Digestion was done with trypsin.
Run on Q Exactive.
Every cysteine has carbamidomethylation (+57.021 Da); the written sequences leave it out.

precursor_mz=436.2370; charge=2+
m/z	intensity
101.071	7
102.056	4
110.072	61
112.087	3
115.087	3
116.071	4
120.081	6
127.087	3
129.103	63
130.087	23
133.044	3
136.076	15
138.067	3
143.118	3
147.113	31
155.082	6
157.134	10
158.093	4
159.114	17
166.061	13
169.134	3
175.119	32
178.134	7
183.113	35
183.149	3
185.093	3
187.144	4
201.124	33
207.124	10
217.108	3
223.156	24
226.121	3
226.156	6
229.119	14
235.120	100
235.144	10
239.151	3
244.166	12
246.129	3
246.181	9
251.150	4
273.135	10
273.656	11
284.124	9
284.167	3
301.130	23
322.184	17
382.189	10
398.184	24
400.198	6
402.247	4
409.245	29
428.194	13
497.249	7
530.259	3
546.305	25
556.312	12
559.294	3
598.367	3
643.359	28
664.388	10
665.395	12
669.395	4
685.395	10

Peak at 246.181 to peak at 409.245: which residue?
With a residue mass of 163.063, tyrosine (Y) matches the gap of 163.064.

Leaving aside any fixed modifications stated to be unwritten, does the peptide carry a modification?
None to report.

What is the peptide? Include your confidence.
LDPHYVK (firm, 98%)

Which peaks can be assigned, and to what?
mz,ion
110.072,immonium H
129.103,y1-H2O+
130.087,y1-NH3+
136.076,immonium Y
147.113,y1+
201.124,a2+
229.119,b2+
246.181,y2+
273.656,y4++
322.184,y5++
398.184,PHY internal
400.198,HYV internal
409.245,y3+
497.249,PHYV internal
546.305,y4+
643.359,y5+

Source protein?
Mitochondrial import receptor subunit tom70 (tom70, P23231), residues 198 to 204.

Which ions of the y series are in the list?
y1, y2, y3, y4 and y5.

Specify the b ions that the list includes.
b2.